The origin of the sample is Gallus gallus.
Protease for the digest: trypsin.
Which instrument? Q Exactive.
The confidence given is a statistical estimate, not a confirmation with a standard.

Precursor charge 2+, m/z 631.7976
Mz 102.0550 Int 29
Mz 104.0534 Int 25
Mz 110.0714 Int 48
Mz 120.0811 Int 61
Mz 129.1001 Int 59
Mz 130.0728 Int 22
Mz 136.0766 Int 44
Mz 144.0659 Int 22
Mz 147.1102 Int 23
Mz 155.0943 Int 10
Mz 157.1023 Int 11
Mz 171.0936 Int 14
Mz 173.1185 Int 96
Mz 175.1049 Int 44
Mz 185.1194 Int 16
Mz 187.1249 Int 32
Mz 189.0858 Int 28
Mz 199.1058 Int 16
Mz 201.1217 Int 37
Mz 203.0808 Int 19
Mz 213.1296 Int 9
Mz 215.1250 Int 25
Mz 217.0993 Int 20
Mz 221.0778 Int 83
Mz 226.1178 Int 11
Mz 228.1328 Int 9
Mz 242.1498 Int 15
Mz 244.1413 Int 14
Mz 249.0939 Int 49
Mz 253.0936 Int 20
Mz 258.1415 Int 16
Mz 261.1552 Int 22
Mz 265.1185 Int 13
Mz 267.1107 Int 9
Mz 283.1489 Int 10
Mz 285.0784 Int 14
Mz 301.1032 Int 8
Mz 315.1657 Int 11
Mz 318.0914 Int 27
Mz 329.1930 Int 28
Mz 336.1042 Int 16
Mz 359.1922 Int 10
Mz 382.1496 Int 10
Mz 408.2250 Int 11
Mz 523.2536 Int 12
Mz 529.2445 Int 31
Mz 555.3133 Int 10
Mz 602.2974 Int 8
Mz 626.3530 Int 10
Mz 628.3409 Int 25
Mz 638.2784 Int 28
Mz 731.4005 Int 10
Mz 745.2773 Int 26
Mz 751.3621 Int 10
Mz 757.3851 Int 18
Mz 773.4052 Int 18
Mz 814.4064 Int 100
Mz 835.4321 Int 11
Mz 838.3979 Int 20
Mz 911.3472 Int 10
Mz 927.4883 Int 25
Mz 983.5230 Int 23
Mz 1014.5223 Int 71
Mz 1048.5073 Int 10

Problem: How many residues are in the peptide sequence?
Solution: Number of residues: 12.

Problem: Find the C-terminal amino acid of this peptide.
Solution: Arginine (R).

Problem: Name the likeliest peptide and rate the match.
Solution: C(+45.99)VSLGEVAEGPR
How sure: almost certain, 99%
Close rivals: none in contention

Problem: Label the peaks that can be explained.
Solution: {"329.19": "y3", "628.34": "y6", "757.39": "y7", "814.41": "y8", "927.49": "y9", "1014.52": "y10", "336.10": "b3", "318.09": "b3-H2O", "221.08": "a2", "102.06": "immonium E"}
Likely interfering peptide: DTFEHDPSESLDDFNK [z=3] - y2 261.16, y3 408.23, y4 523.25, y5 638.28, b6 745.28, y6 751.36, y7 838.40